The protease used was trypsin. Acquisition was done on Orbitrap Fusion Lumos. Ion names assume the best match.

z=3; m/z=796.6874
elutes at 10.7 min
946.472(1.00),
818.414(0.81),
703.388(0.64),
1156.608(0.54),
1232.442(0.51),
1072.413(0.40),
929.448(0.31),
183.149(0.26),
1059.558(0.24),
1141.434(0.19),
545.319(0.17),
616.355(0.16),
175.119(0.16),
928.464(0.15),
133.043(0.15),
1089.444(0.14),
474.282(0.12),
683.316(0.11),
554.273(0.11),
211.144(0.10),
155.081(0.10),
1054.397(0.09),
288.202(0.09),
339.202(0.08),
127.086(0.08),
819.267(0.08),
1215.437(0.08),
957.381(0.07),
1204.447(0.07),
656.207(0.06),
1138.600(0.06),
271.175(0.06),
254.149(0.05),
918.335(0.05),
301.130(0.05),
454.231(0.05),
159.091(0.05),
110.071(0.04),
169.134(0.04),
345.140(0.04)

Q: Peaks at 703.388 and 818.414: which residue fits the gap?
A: Observed difference: 115.026. Matching residue: aspartate (D). Residue mass: 115.027.

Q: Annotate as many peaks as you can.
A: [(175.119, "y1 +R"), (288.202, "y2 +L"), (474.282, "y3 +W"), (545.319, "y4 +A"), (616.355, "y5 +A"), (703.388, "y6 +S"), (818.414, "y7 +D"), (946.472, "y8 +Q"), (1059.558, "y9 +L"), (1156.608, "y10 +P"), (155.081, "b2 +GP"), (254.149, "b3 +V"), (554.273, "b5 +YH"), (683.316, "b6 +E"), (957.381, "b8 +NC[Carbamidomethyl]"), (1072.413, "b9 +D"), (1232.442, "b10 +C[Carbamidomethyl]"), (271.175, "y2-NH3"), (928.464, "y8-H2O"), (929.448, "y8-NH3"), (1138.600, "y10-H2O"), (1054.397, "b9-H2O"), (127.086, "a2"), (1204.447, "a10"), (183.149, "int. PL-CO"), (211.144, "int. PL"), (301.130, "int. YH"), (339.202, "int. PLQ"), (345.140, "int. DSAA"), (454.231, "int. PLQD"), (110.071, "H immonium"), (133.043, "C(cam) immonium"), (159.091, "W immonium")]

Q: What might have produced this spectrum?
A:
* GPVYHENC[Carbamidomethyl]DC[Carbamidomethyl]PLQDSAAWLR, firm

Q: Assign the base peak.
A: The annotation at m/z 946.472 is y8, which stands for the last 8 residues (QDSAAWLR), charge 1+.

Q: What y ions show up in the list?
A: y1, y2, y3, y4, y5, y6, y7, y8, y9 and y10.